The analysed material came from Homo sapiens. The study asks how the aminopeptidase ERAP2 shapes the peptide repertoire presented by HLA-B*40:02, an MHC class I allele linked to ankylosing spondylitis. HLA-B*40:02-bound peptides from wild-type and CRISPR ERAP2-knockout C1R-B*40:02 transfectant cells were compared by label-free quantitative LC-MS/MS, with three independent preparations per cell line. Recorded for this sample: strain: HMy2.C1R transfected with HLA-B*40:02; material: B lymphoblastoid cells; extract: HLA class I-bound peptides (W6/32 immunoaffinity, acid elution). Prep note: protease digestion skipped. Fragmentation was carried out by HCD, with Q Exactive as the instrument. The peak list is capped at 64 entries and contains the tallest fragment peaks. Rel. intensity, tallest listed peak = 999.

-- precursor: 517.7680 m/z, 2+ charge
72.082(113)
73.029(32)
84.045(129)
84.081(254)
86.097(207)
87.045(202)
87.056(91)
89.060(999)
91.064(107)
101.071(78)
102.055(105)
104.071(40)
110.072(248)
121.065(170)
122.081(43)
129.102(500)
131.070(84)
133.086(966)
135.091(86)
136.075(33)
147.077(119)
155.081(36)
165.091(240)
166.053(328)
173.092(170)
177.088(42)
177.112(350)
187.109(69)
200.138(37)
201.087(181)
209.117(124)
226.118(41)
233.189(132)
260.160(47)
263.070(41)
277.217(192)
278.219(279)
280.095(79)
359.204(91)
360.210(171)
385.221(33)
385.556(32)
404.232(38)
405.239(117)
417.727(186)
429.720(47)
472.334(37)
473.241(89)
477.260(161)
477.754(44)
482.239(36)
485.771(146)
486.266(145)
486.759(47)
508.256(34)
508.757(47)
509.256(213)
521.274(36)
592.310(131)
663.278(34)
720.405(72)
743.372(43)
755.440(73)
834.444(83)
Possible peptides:
1. AENKAKINM(+15.99) - 0.99
Elemental formula: C42H75N13O15S; Mass error: -1.1 ppm; Share of listed intensity explained: 29%; Bonds covered: 6 of 8; Measured neutral mass: 1033.521 Da; Order not fixed by the main ion series: A1-E2, K6-I7
Matched peaks:
y1: 166.053
y2: 280.095
y4: 521.274
y5: 592.310
y6: 720.405
y7: 834.444
y7(2+): 417.727
b2: 201.087
b7: 755.440
y2-17: 263.070
y8-18(2+): 473.241
a2: 173.092
parent-64(2+): 485.771
parent-18(2+): 508.757
parent-17(2+): 509.256
imm E-18: 84.045
imm K-17: 84.081
imm L/I: 86.097
imm N: 87.056
imm E: 102.055